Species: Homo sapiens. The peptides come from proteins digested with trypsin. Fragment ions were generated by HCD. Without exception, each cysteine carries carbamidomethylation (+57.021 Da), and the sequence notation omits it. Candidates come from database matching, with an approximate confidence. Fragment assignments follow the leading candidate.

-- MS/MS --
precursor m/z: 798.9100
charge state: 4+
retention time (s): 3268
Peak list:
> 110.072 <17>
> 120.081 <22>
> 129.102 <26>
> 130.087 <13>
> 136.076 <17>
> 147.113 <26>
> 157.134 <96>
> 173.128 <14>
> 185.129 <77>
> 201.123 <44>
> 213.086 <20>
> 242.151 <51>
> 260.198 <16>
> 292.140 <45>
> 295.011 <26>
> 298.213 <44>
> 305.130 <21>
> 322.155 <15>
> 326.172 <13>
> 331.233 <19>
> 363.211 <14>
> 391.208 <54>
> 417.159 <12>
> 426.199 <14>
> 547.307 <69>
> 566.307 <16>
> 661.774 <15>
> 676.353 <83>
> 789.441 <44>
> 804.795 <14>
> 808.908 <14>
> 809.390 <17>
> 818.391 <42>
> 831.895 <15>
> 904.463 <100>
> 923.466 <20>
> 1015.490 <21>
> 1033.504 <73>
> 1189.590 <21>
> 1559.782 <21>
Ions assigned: 904.463: y8; 157.134: a2; 676.353: y6; 185.129: b2; 1033.504: y9; 547.307: y5; 391.208: int PGHV; 242.151: int IQ; 292.140: int PGH; 298.213: b3; 201.123: int TV; 789.441: y7; 147.113: y1; 129.102: y1-H2O; 120.081: imm(F); 1015.490: y9-H2O; 213.086: int PD; 331.233: y3; 110.072: imm(H); 260.198: y2; 808.908: b15-H2O²⁺; 173.128: int TV-CO; 326.172: int VPE; 130.087: y1-NH3
Ranking:
1) ALIQPGHVPEMAN(deam)KFPDLTVEDLETDALK (low, 45%)
2) ALIQ(deam)PGHVPEMANKFPDLTVEDLETDALK (very low, 35%)
3) ALIQPGHVPEMANKFPDLTVEDLETDALK as its M+1 isotope (very low, 5%)
Source protein: Protein phosphatase Slingshot homolog 2 (SSH2, Q76I76) | Location: 575-603